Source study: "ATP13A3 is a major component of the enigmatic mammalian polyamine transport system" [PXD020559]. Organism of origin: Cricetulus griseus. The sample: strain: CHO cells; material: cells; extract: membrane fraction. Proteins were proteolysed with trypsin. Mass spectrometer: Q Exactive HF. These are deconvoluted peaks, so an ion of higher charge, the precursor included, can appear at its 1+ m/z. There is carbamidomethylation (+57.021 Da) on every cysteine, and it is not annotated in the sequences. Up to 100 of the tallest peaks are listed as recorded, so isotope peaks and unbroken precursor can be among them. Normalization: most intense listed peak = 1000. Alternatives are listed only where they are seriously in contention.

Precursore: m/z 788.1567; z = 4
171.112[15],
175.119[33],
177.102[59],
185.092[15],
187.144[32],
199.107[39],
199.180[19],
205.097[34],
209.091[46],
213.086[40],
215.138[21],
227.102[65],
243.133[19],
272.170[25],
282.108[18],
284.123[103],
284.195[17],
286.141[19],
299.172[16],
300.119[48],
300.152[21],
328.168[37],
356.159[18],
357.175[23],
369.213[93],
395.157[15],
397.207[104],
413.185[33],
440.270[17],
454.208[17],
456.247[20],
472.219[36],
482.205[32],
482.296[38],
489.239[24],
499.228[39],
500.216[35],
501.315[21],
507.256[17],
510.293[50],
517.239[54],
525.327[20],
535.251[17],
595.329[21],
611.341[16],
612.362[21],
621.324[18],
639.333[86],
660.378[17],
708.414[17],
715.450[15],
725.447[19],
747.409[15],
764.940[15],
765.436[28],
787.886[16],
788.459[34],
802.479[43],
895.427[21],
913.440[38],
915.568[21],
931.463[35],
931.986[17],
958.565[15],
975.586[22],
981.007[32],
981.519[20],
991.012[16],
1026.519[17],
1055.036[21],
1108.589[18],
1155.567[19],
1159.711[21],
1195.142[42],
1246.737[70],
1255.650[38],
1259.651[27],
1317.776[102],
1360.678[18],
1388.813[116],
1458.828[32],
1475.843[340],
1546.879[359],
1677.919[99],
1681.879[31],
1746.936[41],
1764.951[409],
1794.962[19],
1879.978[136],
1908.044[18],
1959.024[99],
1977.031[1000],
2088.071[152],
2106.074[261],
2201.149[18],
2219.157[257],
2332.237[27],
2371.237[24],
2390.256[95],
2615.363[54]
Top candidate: GFGSSVPEGLIEPDSMASAASALHLLSPRPR 99%
Molecular formula: C137H221N39O44S
Calculated mass: 3148.5975 Da
Intensity explained: 81%
Backbone bonds with an ion: 23 of 30
Assignments: GL internal 171.112, y1 175.119, a2 177.102, SP internal 185.092, PE-CO internal 199.107, b2 205.097, PE-H2O internal 209.091, PD internal 213.086, IE-CO internal 215.138, PE internal 227.102, IE internal 243.133, y2 272.170, PDS-H2O internal 282.108, PEG internal 284.123, GLI internal 284.195, PDS internal 300.119, EGL internal 300.152, PEGL internal 397.207, a6 507.256, PEGLI internal 510.293, b6-H2O 517.239, y4 525.327, b6 535.251, y5-NH3 595.329, y5 612.362, PEGLIE internal 639.333, y6-NH3 708.414, y6 725.447, y15-H2O²⁺ 764.940, y15-NH3²⁺ 765.436, b10-H2O 913.440, y18-NH3²⁺ 931.986, y8-NH3 958.565, y8 975.586, b11-H2O 1026.519, b12-H2O 1155.567, y10 1159.711, y23²⁺ 1195.142, y11 1246.737, y24²⁺ 1259.651, y12 1317.776, y13 1388.813, y14-NH3 1458.828, y14 1475.843, y15 1546.879, y16 1677.919, y17-H2O 1746.936, y17 1764.951, y18 1879.978, y19-H2O 1959.024, y19 1977.031, y20-H2O 2088.071, y20 2106.074, y21-H2O 2201.149, y21 2219.157, y22 2332.237, y23-H2O 2371.237, y25 2615.363